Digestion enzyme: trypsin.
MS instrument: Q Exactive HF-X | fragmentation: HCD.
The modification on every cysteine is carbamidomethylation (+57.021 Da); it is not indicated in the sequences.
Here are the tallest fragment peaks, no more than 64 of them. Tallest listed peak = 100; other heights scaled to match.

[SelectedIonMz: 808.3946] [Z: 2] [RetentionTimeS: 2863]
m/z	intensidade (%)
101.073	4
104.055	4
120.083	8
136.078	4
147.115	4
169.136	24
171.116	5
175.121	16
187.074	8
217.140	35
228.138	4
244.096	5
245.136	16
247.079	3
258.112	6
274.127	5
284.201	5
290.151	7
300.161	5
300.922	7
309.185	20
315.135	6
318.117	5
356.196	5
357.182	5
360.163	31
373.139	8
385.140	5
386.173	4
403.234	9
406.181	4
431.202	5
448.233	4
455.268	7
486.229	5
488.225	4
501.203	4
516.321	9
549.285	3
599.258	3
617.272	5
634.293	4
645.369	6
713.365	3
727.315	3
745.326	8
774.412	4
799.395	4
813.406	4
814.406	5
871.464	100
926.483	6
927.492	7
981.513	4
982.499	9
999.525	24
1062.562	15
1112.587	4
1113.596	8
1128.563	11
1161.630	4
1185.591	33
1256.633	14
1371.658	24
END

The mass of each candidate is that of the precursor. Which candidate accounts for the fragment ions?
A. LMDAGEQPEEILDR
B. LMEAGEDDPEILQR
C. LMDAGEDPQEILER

It's A: LMDAGEQPEEILDR. Matched b and y ions stand at 18 for A, 3 for B and 11 for C.

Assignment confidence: 0.99
Marked peaks:
Imm-Q	101.073
Imm-M	104.055
y1	175.121
int(DA)	187.074
a2	217.140
int(DAG)	244.096
b2	245.136
int(MD)	247.079
int(EQ)	258.112
y2	290.151
int(GEQ)	315.135
int(MDA)	318.117
b3	360.163
int(DAGE)	373.139
int(AGEQ)	386.173
y3	403.234
b4	431.202
b5	488.225
y4	516.321
b6-H2O	599.258
b6	617.272
y5	645.369
b7-H2O	727.315
b7	745.326
y6	774.412
precursor-H2O²⁺	799.395
y7	871.464
y8-H2O	981.513
y8-NH3	982.499
y8	999.525
y9	1128.563
y10	1185.591
y11	1256.633
y12	1371.658